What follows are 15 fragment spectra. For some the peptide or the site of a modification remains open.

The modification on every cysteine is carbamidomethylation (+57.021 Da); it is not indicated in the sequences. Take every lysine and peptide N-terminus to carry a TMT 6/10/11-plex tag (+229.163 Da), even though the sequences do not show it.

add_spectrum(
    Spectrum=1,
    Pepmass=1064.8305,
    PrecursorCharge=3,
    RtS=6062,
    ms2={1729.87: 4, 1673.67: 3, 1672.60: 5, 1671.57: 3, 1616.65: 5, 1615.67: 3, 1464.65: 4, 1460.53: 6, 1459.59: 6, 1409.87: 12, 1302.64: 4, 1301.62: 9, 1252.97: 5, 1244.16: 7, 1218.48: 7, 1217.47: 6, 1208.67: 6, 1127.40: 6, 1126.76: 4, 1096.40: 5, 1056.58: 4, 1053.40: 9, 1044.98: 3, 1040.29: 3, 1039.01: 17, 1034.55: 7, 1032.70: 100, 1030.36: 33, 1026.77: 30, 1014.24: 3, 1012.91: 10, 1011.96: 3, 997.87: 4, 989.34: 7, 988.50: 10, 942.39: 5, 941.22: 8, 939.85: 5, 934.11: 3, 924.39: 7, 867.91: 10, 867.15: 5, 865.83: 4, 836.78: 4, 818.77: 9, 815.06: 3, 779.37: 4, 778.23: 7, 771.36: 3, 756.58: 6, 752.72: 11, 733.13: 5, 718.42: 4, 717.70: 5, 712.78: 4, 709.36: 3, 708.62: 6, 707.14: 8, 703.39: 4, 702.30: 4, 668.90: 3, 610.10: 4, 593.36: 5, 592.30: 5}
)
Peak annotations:
1012.91 → b14-H3PO4²⁺
988.50 → b13²⁺
818.77 → b11-H3PO4²⁺
941.22 → y6
778.23 → y5
1218.48 → b6
1459.59 → y10
1217.47 → y8
1460.53 → y10 13C
942.39 → y6 13C
592.30 → y3
717.70 → b8²⁺
939.85 → b13-H3PO4²⁺
702.30 → b2
779.37 → y5 13C
771.36 → b3-H3PO4
1671.57 → y12
668.90 → b8-H3PO4²⁺
Candidate sequences:
#1 KDS[Phospho]EGYSESPDLEFEYADTDK: 0.60
#2 KDSEGYS[Phospho]ESPDLEFEYADTDK: 0.20
#3 KDSEGYSES[Phospho]PDLEFEYADTDK: 0.15
The doubt is over which residue is modified.
Measured neutral mass: 3191.470 Da

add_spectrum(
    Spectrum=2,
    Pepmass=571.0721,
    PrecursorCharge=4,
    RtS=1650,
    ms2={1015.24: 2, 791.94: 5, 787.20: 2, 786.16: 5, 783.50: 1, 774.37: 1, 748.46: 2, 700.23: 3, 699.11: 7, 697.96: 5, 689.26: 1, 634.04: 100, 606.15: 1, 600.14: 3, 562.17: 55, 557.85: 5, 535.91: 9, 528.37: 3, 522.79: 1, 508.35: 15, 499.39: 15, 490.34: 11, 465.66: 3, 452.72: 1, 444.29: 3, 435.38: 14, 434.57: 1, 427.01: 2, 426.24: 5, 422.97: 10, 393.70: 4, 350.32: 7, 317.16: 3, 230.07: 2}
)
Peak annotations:
634.04 → y9²⁺
499.39 → y11³⁺
508.35 → b7²⁺
422.97 → y9³⁺ or y5²⁺
535.91 → y7²⁺
699.11 → b4
786.16 → b5
697.96 → y10²⁺
791.94 → y12²⁺
600.14 → b3
528.37 → y12³⁺
465.66 → y10³⁺
700.23 → b4 13C
748.46 → y11²⁺
787.20 → b5 13C
Candidate sequences:
#1 QNQVSTQPVPQEPSRK: 0.90
Formula: C92[13C]8H167N27[15N]2O31 | Calculated mass: 2280.2592 Da | Precursor mass error: +0.0 ppm | Measured neutral mass: 2280.259 Da

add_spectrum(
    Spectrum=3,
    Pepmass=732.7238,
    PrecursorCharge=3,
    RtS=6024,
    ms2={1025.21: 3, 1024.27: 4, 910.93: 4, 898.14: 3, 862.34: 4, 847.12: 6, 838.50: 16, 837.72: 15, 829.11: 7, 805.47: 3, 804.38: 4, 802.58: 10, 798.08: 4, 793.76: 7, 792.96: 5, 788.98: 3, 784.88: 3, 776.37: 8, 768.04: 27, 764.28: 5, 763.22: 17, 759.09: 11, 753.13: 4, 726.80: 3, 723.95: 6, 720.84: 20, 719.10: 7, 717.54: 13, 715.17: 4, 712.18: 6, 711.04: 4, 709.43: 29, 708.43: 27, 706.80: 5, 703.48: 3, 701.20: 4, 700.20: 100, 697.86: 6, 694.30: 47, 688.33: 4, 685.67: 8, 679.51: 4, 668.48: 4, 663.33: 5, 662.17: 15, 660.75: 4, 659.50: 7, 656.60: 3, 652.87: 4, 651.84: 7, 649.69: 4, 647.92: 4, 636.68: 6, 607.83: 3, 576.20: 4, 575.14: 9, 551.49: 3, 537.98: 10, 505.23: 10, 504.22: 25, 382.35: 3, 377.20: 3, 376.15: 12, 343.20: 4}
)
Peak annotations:
700.20 → parent-H3PO4³⁺
768.04 → b12²⁺
708.43 → b11-H2O²⁺
504.22 → y2
763.22 → y5
662.17 → y4
837.72 → b14-H2O²⁺
717.54 → b11²⁺
376.15 → y1
505.23 → y2 13C
537.98 → y8²⁺
575.14 → y3
764.28 → y5 13C
663.33 → y4 13C
649.69 → y10²⁺
576.20 → y3 13C
343.20 → b1
1024.27 → b8-H3PO4
1025.21 → b8-H3PO4 13C
377.20 → y1 13C
Candidate sequences:
#1 IPESELGS[Phospho]PTLTSAQK: 0.95
Formula: C87[13C]8H161N20[15N]2O34P | Calculated mass: 2195.1492 Da | Precursor mass error: +0.2 ppm | Measured neutral mass: 2195.150 Da

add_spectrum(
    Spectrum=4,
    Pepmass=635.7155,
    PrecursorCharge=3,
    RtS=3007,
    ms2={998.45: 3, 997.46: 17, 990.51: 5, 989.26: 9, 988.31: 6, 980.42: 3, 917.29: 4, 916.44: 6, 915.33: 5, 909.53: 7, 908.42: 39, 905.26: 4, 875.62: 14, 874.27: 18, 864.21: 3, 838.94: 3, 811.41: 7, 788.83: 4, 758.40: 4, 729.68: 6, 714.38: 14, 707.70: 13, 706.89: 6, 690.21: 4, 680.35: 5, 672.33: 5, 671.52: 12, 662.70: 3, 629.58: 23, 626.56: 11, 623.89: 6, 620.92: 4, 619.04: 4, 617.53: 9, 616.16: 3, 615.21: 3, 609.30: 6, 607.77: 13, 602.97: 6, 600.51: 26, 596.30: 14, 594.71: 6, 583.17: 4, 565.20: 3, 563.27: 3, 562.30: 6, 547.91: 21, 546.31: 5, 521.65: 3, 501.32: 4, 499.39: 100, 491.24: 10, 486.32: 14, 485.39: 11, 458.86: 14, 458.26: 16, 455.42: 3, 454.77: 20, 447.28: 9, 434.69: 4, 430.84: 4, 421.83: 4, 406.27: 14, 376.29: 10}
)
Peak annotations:
499.39 → b8²⁺
908.42 → y7
547.91 → b9²⁺
454.77 → y7²⁺
997.46 → b8
596.30 → b10²⁺
406.27 → y6²⁺
714.38 → y5
671.52 → b12-H2O²⁺
376.29 → y1
617.53 → y4
447.28 → y2
811.41 → y6
909.53 → y7 13C
546.31 → y3
680.35 → b12²⁺
998.45 → b8 13C
Candidate sequences:
#1 VGRPTGAEPPPAVAK: 0.99
Formula: C80[13C]8H147N21[15N]2O23 | Calculated mass: 1904.1249 Da | Precursor mass error: -0.1 ppm | Measured neutral mass: 1904.125 Da

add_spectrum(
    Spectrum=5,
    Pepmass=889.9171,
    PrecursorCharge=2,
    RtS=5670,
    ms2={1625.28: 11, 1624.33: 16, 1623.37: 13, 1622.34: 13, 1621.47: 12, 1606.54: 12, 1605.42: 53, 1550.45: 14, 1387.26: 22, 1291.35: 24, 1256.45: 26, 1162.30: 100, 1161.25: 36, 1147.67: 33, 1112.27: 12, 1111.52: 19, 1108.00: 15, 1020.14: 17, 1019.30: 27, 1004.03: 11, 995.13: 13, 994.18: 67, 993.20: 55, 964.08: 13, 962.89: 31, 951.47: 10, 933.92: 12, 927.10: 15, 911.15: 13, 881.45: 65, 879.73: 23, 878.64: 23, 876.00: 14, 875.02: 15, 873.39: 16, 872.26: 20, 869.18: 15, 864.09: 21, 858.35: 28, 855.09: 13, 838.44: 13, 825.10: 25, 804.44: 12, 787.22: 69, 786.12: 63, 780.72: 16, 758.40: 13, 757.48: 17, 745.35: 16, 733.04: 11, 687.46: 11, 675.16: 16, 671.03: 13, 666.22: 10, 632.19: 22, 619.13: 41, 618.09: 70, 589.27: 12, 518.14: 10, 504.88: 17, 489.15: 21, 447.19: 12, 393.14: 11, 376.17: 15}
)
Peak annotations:
618.09 → y5
786.12 → b4
993.20 → y8
1161.25 → b7
489.15 → y4
671.03 → b3
733.04 → y6
393.14 → b1
Candidate sequences:
#1 YMFDFLDEQADR: 0.99
Formula: C77[13C]4H116N17[15N]O25S | Calculated mass: 1777.8184 Da | Precursor mass error: +0.7 ppm | Measured neutral mass: 1777.820 Da

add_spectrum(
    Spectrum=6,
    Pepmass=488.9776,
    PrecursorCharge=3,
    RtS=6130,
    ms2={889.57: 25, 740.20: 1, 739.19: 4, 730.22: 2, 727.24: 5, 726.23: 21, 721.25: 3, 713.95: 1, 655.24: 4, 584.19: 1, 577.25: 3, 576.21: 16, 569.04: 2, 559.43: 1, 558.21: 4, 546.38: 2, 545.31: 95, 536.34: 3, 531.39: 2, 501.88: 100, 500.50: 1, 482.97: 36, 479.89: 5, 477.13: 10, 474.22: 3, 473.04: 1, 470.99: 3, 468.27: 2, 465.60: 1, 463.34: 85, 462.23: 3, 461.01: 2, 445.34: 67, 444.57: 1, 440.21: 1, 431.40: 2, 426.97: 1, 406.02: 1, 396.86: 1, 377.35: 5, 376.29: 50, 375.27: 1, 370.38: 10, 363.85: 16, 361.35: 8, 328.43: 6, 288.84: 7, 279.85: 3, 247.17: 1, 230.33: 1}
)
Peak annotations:
501.88 → b7²⁺
545.31 → b8²⁺
463.34 → y2
445.34 → b6²⁺
376.29 → y1
482.97 → parent-H2O³⁺
889.57 → b6
726.23 → b5
576.21 → y3
363.85 → b5²⁺
370.38 → y4²⁺
361.35 → y4-H2O²⁺
288.84 → y3²⁺
727.24 → b5 13C
377.35 → y1 13C
739.19 → y4
558.21 → y3-H2O
655.24 → b4
536.34 → b8-H2O²⁺
721.25 → y4-H2O
577.25 → y3 13C
740.20 → y4 13C
Candidate sequences:
#1 LLQAAYLSK: 0.99
Formula: C63[13C]8H119N13[15N]2O17 | Calculated mass: 1463.9117 Da | Precursor mass error: -0.5 ppm | Measured neutral mass: 1463.911 Da

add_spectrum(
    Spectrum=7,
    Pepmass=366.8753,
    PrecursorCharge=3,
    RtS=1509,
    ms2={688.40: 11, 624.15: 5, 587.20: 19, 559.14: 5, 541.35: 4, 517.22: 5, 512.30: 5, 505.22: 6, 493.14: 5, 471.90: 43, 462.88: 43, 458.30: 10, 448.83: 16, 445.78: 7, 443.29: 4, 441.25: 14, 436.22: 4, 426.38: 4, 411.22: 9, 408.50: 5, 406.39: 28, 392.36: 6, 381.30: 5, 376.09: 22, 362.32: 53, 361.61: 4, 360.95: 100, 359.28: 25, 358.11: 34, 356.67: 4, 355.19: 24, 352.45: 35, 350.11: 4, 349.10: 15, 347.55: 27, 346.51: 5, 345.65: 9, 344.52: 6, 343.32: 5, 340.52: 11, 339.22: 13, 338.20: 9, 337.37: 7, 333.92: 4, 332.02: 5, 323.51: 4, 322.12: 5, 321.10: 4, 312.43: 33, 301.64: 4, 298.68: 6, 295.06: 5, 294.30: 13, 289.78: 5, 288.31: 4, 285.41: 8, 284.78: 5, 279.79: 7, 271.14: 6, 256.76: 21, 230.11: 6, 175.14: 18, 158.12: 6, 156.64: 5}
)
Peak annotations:
360.95 → parent-H2O³⁺
462.88 → b6²⁺
256.76 → y4²⁺
587.20 → b3
175.14 → y1
294.30 → b3²⁺ or y2-H2O
688.40 → b4
411.22 → y3
158.12 → y1-NH3
512.30 → y4
Candidate sequences:
#1 ELDTVHR: 0.99
Formula: C44[13C]4H80N13[15N]O15 | Calculated mass: 1097.6032 Da | Precursor mass error: +0.8 ppm | Measured neutral mass: 1097.604 Da

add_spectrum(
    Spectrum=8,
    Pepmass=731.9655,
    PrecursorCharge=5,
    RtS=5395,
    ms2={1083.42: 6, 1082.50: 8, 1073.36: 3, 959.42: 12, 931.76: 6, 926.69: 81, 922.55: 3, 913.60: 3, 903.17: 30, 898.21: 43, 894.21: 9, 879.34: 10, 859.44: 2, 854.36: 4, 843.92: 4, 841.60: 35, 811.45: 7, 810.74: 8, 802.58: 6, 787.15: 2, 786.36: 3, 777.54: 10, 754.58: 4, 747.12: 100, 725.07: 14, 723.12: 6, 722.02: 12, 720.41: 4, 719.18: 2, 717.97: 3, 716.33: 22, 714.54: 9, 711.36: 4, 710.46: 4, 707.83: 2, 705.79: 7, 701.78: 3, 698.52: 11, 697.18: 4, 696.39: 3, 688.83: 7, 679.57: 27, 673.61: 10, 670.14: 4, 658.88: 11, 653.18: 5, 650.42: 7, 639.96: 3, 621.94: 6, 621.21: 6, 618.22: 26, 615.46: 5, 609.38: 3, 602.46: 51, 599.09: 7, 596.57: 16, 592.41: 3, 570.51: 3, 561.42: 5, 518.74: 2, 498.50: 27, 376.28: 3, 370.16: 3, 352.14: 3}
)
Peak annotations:
747.12 → y13²⁺
926.69 → b14²⁺
602.46 → y16³⁺
898.21 → b13²⁺
841.60 → b12²⁺
903.17 → y16²⁺
698.52 → y12²⁺
777.54 → b11²⁺
894.21 → y16-H2O²⁺
1082.50 → b17²⁺
621.21 → b3
Candidate sequences:
#1 DYLGDFIEHYAQLGPSQPPDLAQAQDEPRR: 0.90
Formula: C159[13C]4H244N43[15N]O52 | Calculated mass: 3654.7906 Da | Precursor mass error: +0.1 ppm | Measured neutral mass: 3654.791 Da

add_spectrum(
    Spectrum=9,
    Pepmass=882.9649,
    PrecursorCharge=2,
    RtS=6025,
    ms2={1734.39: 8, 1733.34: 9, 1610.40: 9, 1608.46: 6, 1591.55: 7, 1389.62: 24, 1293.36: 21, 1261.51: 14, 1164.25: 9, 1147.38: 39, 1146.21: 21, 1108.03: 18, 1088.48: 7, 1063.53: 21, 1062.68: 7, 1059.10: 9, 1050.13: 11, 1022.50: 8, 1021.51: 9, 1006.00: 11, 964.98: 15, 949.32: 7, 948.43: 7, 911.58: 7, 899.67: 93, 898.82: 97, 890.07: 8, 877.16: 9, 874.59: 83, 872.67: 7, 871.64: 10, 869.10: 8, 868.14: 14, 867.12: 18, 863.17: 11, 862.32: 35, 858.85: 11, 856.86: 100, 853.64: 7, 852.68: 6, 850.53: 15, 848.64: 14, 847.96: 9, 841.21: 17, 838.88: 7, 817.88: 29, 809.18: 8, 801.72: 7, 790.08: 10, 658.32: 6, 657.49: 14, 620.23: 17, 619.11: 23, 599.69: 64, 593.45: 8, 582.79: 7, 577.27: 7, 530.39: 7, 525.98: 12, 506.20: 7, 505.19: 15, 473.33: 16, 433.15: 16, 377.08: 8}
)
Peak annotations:
619.11 → b3
473.33 → y4
505.19 → b2
377.08 → b1
Candidate sequences:
#1 FQNPGNYLELANR: 0.60
Measured neutral mass: 1763.915 Da

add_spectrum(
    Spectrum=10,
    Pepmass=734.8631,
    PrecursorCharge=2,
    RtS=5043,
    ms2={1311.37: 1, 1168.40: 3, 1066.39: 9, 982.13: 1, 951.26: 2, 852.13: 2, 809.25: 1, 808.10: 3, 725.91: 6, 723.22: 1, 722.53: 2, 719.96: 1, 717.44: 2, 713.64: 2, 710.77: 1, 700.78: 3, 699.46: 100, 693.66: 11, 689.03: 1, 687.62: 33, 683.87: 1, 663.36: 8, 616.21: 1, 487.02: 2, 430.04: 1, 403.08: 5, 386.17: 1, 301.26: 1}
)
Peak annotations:
1066.39 → b7
725.91 → parent-H2O²⁺
403.08 → y3
1168.40 → y9
951.26 → b6
Candidate sequences:
#1 AWAMYVDNNR: 0.90
Formula: C62[13C]4H98N17[15N]O18S | Calculated mass: 1467.7132 Da | Precursor mass error: -1.0 ppm | Measured neutral mass: 1467.712 Da

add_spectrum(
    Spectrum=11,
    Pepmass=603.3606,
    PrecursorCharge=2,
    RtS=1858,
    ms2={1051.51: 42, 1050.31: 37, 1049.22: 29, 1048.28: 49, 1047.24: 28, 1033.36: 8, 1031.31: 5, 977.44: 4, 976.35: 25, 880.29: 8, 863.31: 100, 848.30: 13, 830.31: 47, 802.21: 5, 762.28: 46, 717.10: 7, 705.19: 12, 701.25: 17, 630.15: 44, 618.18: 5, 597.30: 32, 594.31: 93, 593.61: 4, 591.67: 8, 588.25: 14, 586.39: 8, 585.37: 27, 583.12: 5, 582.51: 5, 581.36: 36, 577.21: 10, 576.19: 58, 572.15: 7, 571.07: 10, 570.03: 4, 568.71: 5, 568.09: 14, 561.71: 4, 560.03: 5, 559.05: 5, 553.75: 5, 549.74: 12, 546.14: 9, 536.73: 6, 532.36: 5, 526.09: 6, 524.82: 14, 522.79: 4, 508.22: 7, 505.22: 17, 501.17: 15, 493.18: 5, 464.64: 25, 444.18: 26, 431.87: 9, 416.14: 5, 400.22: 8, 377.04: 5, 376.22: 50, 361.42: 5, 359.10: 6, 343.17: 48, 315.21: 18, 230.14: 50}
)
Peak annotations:
863.31 → y6
594.31 → parent-H2O²⁺
576.19 → y3
376.22 → y1
343.17 → b1
830.31 → b6
762.28 → y5
630.15 → b4
444.18 → b2
315.21 → a1
505.22 → y2
701.25 → b5
501.17 → b3
705.19 → y4
577.21 → y3 13C
359.10 → y1-NH3
377.04 → y1 13C
416.14 → a2
Candidate sequences:
#1 LTGEAEK: 0.80
#2 LSAEAEK: 0.15
Different peptides fit this precursor.
Measured neutral mass: 1204.707 Da

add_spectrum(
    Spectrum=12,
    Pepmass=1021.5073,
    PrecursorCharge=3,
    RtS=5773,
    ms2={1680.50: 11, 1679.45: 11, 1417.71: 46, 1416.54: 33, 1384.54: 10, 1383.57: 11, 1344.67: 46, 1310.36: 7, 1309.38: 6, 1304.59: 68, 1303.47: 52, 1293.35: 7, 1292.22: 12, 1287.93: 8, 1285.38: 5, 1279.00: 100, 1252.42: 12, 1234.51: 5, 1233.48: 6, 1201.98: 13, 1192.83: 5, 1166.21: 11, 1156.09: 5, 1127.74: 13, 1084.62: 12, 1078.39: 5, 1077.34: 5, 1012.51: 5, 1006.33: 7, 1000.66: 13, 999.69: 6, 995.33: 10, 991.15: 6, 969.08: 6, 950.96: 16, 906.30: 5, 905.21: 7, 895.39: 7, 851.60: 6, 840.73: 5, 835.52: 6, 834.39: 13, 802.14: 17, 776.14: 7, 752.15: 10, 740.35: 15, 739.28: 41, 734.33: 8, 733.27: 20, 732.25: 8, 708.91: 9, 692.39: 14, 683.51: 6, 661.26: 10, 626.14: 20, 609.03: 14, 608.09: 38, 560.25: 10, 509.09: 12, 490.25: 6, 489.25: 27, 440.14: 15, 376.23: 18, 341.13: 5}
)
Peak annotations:
489.25 → y2
376.23 → y1
692.39 → y10²⁺
1201.98 → b19²⁺
1252.42 → b20²⁺
1084.62 → b17²⁺
1680.50 → b13 13C
1166.21 → b18²⁺
1383.57 → y10
1679.45 → b13
1384.54 → y10 13C
560.25 → y3
661.26 → y4
1287.93 → b21²⁺
732.25 → y5
1006.33 → b6
895.39 → y6
905.21 → b5
490.25 → y2 13C
906.30 → b5 13C
Candidate sequences:
#1 CCLLETTGGAEEEPLDYYATALK: 0.90
Formula: C128[13C]8H214N28[15N]2O45S2 | Calculated mass: 3061.5030 Da | Precursor mass error: -1.0 ppm | Measured neutral mass: 3061.500 Da

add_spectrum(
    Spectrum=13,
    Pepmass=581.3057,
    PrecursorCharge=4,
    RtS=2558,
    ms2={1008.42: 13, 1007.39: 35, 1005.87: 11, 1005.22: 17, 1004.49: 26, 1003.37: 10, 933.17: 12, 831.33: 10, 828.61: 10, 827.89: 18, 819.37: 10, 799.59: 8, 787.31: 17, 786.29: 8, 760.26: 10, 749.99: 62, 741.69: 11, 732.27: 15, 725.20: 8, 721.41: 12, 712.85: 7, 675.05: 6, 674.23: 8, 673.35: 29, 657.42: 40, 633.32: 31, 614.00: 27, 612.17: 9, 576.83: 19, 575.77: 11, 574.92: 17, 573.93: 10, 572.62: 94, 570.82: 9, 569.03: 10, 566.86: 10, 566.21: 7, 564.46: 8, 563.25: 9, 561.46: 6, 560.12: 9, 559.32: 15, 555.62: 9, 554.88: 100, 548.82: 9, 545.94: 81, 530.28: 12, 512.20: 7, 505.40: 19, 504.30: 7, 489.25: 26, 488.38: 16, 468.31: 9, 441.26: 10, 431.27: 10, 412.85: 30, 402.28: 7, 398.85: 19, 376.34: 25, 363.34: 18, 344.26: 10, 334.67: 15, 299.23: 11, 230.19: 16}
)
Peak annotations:
749.99 → y14²⁺
657.42 → y12²⁺
412.85 → b6²⁺
673.35 → y6-NH3
614.00 → y11²⁺
505.40 → b8²⁺
363.34 → b5²⁺
827.89 → y16²⁺
787.31 → y7
488.38 → y4
334.67 → b4²⁺
721.41 → y13²⁺
299.23 → b3²⁺
441.26 → b7²⁺
468.31 → b2
548.82 → b9²⁺
725.20 → b5
674.23 → y6-NH3 13C
799.59 → y15²⁺
Candidate sequences:
#1 THEAGVGQSGERPPSDLISR: 0.99
Formula: C94[13C]4H161N30[15N]O34 | Calculated mass: 2321.1927 Da | Precursor mass error: +0.4 ppm | Measured neutral mass: 2321.194 Da

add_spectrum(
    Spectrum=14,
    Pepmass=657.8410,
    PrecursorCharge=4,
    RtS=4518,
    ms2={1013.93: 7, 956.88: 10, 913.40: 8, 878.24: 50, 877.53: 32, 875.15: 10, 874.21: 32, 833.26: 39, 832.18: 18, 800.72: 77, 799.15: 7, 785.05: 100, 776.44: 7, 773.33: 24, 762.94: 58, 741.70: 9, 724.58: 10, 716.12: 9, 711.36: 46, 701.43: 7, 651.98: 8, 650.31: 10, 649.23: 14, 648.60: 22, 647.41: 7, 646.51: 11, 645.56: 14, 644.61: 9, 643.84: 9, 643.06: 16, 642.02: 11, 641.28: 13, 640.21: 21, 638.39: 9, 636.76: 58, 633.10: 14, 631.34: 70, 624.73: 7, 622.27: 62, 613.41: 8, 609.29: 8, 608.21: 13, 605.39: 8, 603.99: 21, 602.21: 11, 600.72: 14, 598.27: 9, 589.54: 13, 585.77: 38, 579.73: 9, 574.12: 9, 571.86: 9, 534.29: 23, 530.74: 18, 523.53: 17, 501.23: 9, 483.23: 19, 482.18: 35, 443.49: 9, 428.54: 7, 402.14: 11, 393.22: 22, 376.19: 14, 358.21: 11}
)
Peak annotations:
785.05 → y13²⁺
878.24 → y14²⁺
711.36 → y12²⁺
585.77 → y14³⁺
874.21 → b6
358.21 → b1
602.21 → b3
875.15 → b6 13C
956.88 → y16²⁺
598.27 → y10²⁺
913.40 → y15²⁺ or y8-NH3
1013.93 → y17²⁺
Candidate sequences:
#1 QPFNSAWFLLQHAQNTHGFR: 0.90
Formula: C119[13C]4H175N34[15N]O30 | Calculated mass: 2627.3349 Da | Precursor mass error: +0.0 ppm | Measured neutral mass: 2627.335 Da

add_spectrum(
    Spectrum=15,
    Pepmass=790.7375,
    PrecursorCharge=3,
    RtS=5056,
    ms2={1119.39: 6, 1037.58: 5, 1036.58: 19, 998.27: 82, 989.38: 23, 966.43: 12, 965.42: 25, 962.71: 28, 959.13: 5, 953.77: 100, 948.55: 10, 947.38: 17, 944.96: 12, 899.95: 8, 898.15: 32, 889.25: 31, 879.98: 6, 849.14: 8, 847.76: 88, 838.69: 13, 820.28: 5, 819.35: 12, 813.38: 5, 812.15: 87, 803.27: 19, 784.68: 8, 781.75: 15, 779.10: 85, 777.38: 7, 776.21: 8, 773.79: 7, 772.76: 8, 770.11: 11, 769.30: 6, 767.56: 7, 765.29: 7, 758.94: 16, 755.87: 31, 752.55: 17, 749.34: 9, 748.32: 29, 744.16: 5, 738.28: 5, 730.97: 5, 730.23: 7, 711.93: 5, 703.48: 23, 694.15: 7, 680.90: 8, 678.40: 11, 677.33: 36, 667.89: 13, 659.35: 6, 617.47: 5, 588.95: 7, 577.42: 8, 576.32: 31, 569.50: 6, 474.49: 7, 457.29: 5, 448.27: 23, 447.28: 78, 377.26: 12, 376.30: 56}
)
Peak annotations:
847.76 → b15²⁺
812.15 → b14²⁺
998.27 → b18²⁺
447.28 → y2
376.30 → y1
677.33 → y4
898.15 → b16²⁺
576.32 → y3
748.32 → y5
962.71 → b17²⁺
965.42 → b7
703.48 → y12²⁺ or b12-H2O²⁺
448.27 → y2 13C
1036.58 → b8
947.38 → y7 or b7-H2O
667.89 → y11²⁺
377.26 → y1 13C
819.35 → y6
966.43 → b7 13C
678.40 → y4 13C
749.34 → y5 13C
784.68 → parent-H2O³⁺
849.14 → b16-H3PO4²⁺
577.42 → y3 13C
765.29 → b5
617.47 → y10²⁺
820.28 → y6 13C
457.29 → b3-H3PO4
1037.58 → b8 13C
Candidate sequences:
#1 TGS[Phospho]PLTVATGNDQAATEAK: 0.90
Formula: C91[13C]8H167N24[15N]2O38P | Calculated mass: 2369.1881 Da | Precursor mass error: +1.1 ppm | Measured neutral mass: 2369.191 Da

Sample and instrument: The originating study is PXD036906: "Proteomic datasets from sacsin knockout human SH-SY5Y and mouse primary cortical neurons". The analysed material came from Mus musculus. Peptides were produced with trypsin as the protease. Peptide fragmentation: CID. Fragment m/z values are accurate only to about 0.5.